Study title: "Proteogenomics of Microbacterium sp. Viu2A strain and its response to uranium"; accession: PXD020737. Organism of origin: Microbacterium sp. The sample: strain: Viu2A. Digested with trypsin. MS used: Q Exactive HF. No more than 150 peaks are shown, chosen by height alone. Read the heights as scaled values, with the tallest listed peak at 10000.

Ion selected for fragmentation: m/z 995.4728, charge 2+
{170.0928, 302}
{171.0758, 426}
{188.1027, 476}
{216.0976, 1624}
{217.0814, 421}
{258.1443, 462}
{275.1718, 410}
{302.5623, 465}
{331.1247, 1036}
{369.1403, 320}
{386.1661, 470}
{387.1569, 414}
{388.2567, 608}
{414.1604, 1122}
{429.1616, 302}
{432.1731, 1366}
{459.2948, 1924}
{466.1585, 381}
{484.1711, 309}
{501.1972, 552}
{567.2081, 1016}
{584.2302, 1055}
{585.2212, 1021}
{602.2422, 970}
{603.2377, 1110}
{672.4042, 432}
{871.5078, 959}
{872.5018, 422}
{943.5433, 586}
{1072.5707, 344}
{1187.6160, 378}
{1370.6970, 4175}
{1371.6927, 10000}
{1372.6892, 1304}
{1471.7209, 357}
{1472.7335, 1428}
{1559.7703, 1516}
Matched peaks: y2 (275.1718); y3 (388.2567); y4 (459.2948); y6 (672.4042); y8 (871.5078); y13 (1370.6970); y14 (1471.7209); b2 (217.0814); b3 (331.1247); b4 (432.1731); y2-17 (258.1443); b4-18 (414.1604); b5-18 (501.1972); b6-18 (602.2422); internal NT-28 (188.1027); internal NT (216.0976); internal PSDE (429.1616)
Matches: {"TDNTSTPSDEAAQNVALQK": "99%"}
Modified residues: none
Formula: C80H132N24O35
Calculated monoisotopic mass: 1988.9287 Da
Mass error: +1.2 ppm
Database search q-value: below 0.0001